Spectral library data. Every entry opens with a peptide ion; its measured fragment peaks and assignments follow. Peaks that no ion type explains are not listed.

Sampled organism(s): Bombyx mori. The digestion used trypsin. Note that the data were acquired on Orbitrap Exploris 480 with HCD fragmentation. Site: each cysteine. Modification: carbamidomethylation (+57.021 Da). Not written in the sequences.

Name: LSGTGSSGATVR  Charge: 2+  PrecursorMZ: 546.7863
131.0818	97	int GT-CO
141.0661	43	int GT-H2O
145.0613	51	int SG
158.0927	39	y1-NH3
159.0770	121	int GT
173.1290	468	a2
175.1195	259	y1
183.1136	85	b2-H2O
201.1240	346	b2
228.0989	71	int SGT-H2O
240.1349	184	b3-H2O
246.1092	75	int SGT
258.1434	75	b3
274.1882	37	y2
303.1333	35	int SGTG
358.6873	35	y8-H2O²⁺
359.1919	39	b4
409.2138	142	y9-H2O²⁺
437.7238	192	y10-H2O²⁺
446.2737	68	y4
481.2407	145	y11-H2O²⁺
503.2957	284	y5
537.7823	42	precursor-H2O²⁺
590.3274	410	y6
677.3600	387	y7
716.3730	51	y8-H2O
734.3813	999	y8
817.4208	35	y9-H2O
835.4305	260	y9
874.4390	96	y10-H2O
892.4510	894	y10
961.4730	133	y11-H2O
979.4840	704	y11
Match confidence: firm, 99%